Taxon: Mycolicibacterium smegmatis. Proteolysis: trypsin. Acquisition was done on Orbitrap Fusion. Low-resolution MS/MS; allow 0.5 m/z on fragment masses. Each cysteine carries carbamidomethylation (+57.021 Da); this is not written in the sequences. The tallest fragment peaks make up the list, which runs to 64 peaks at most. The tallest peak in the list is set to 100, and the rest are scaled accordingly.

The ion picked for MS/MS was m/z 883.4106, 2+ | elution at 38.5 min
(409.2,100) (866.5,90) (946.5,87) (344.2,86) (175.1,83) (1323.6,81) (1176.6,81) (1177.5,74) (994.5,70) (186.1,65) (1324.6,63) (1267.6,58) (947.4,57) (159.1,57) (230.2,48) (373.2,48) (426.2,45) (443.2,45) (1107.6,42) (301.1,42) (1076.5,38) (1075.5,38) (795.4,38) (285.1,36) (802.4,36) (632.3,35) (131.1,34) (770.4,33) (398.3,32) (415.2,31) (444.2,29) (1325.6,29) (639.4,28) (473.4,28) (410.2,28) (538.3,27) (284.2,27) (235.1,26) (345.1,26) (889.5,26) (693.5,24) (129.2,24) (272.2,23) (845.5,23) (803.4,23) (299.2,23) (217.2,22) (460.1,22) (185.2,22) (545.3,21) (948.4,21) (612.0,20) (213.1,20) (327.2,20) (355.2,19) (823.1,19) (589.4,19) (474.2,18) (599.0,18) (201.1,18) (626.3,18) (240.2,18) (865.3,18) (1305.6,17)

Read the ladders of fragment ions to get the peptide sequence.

The precursor at m/z 883.4106, charge 2+, has a neutral mass of 1764.807 Da.

y ions, from the C-terminus, starting at water plus a proton (19.018):
y1 175.1: +156.1 = R
y3 409.2: +234.1 = possibly A + Y, or F + S, or H + P, or M(+15.99) + S (order not shown)
y4 538.3: +129.1 = E
y5 639.4: +101.1 = T
y6 802.4: +163.0 = Y
y7 889.5: +87.1 = S
y8 946.5: +57.0 = G
y9 1075.5: +129.0 = E
y10 1176.6: +101.1 = T
y11 1323.6: +147.0 = F
Going from the last y ion to the whole peptide (MH+): 442.2 = a gap, left open

Start at 1.007 (a proton) and follow the b series from the N-terminus:
b2 159.1: +158.1 = possibly A + S, or G + T (order not shown)
b3 230.2: +71.1 = A
b4 344.2: +114.0 = N
b5 443.2: +99.0 = V

Reading, N- to C-terminus: [158.1]ANVFTEGSYTE[234.1]R (unresolved stretches are given as masses).

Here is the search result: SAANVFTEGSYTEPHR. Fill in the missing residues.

158.1: SA, 158.069 by calculation
234.1: PH, 234.112 by calculation
Total: 1764.807 Da calculated, 1764.807 Da from the precursor.

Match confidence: almost certain
Annotated peaks: 409.2 is y3, 946.5 is y8, 344.2 is b4, 175.1 is y1, 1323.6 is y11, 1176.6 is y10, 1177.5 is y10 iso1, 1324.6 is y11 iso1, 947.4 is y8 iso1, 159.1 is b2, 230.2 is b3, 426.2 is b5-NH3, 443.2 is b5, 1075.5 is y9, 802.4 is y6, 131.1 is a2, 639.4 is y5, 410.2 is y3 iso1, 538.3 is y4, 889.5 is y7, 803.4 is y6 iso1, 213.1 is b3-NH3, 327.2 is b4-NH3, 1305.6 is y11-H2O